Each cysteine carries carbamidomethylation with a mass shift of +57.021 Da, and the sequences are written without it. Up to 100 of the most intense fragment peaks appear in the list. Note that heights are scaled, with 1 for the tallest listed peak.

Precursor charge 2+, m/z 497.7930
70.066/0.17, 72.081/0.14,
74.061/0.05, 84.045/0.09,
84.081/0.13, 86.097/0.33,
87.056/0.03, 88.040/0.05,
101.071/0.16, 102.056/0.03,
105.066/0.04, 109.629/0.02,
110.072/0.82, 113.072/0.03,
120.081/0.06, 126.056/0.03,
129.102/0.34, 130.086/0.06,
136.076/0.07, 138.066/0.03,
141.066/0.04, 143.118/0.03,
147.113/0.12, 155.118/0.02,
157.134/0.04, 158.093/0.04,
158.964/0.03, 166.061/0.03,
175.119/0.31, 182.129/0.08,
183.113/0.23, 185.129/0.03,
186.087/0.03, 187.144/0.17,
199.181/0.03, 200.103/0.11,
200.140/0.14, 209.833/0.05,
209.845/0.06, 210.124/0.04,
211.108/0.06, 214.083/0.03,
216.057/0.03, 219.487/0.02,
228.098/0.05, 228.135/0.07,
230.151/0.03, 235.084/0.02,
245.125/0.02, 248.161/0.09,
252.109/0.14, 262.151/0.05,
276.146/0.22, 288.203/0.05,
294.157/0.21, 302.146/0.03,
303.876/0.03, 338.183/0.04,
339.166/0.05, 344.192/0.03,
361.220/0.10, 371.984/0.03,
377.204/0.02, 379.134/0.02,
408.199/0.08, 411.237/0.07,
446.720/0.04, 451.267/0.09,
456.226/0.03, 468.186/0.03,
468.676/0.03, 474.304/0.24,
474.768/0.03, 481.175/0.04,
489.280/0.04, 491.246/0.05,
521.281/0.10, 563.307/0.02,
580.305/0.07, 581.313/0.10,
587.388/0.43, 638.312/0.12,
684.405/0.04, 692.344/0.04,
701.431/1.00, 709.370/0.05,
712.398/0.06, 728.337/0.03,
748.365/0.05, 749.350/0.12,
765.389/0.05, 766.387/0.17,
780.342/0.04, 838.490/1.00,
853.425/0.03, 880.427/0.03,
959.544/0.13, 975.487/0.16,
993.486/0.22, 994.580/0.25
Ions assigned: 175.12 y1 +R; 262.15 y2 +S; 361.22 y3 +V; 474.30 y4 +I; 587.39 y5 +I; 701.43 y6 +N; 838.49 y7 +H; 294.16 b3 +GVH; 408.20 b4 +N; 521.28 b5 +I; 158.09 y1-17; 245.13 y2-17; 344.19 y3-17; 684.41 y6-17; 411.24 y7-17(2+); 276.15 b3-18; 129.10 a2; 489.28 parent-17(2+); 994.58 parent; 200.14 int(NI-28); 228.14 int(NI); 252.11 int(HN); 72.08 immonium V; 86.10 immonium L/I; 87.06 immonium N; 110.07 immonium H
Possible sequences: {"GVHNIIVSR": "99%"}
Formula: C43H75N15O12 | Mass error: -0.5 ppm | Matched intensity: 58% | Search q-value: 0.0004 | From protein: Cation diffusion facilitator family transporter (NVIE_012300, A0A060HIW8) | Location: 321-329 | Order not shown by the fragments: G1-V2

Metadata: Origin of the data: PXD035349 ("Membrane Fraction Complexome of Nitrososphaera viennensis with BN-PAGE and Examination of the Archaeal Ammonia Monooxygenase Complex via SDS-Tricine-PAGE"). The material is from Nitrososphaera viennensis EN76. Proteolysis was carried out with trypsin. Acquisition instrument: Q Exactive HF. The peak lists were processed by MaxQuant, which moves fragments of known charge to their 1+ m/z.